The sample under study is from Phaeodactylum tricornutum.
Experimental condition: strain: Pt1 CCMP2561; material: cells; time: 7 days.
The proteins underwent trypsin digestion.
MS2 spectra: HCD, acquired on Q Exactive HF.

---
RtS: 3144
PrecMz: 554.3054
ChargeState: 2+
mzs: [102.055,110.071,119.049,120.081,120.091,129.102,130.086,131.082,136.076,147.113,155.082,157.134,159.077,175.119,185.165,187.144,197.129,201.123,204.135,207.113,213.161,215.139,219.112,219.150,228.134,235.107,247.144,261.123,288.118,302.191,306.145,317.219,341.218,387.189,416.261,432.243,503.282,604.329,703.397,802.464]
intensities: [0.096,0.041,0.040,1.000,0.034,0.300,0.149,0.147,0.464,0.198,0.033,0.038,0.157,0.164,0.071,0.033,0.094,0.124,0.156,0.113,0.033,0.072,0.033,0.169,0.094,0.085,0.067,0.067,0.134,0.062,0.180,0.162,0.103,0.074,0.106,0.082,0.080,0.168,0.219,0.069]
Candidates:
1) SAFVVTADLGK | secure, 99%
Molecular formula: C50H82N12O16; Intensity explained: 67%; Cleavages seen: 9 of 10; Protein: acetate--CoA ligase (PTTT1_LOCUS20508, A0A8J9T2C2); Location: 191-201; Measured neutral mass: 1106.596 Da; Order not fixed by the main ion series: S1-A2
Annotated peaks: [(147.113, "y1+"), (204.135, "y2+"), (317.219, "y3+"), (432.243, "y4+"), (503.282, "y5+"), (604.329, "y6+"), (703.397, "y7+"), (802.464, "y8+"), (159.077, "b2+"), (306.145, "b3+"), (129.102, "y1-H2O+"), (130.086, "y1-NH3+"), (131.082, "a2+"), (201.123, "int(VT)"), (219.112, "int(AF)"), (219.150, "int(FV-CO)"), (247.144, "int(FV)"), (288.118, "int(TAD)"), (387.189, "int(VTAD)"), (120.081, "imm F")]